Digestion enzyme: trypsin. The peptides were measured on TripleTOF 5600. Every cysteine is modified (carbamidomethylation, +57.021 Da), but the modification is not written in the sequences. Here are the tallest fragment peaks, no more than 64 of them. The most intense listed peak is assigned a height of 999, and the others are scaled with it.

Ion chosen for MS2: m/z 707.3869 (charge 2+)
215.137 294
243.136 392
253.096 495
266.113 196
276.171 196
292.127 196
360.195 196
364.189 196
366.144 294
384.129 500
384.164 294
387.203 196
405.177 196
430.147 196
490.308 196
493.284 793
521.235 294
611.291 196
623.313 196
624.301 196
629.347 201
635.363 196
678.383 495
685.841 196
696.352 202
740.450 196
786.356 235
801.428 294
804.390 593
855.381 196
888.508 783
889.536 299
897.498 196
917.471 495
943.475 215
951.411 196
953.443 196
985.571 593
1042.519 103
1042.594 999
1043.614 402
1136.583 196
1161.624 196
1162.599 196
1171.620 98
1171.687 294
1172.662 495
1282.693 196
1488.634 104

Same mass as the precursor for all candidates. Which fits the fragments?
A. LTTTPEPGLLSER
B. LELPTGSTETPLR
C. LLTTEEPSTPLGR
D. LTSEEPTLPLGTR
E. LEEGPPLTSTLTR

E, peptide LEEGPPLTSTLTR. Matches (b and y ions) = 1 for A, 2 for B, 0 for C, 2 for D and 9 for E.

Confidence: 0.99
Ions assigned:
- 215.137: a2
- 243.136: b2
- 276.171: y2
- 493.284: y9^2
- 623.313: b6
- 678.383: y6
- 888.508: y8
- 985.571: y9
- 1042.594: y10
- 1171.620: y11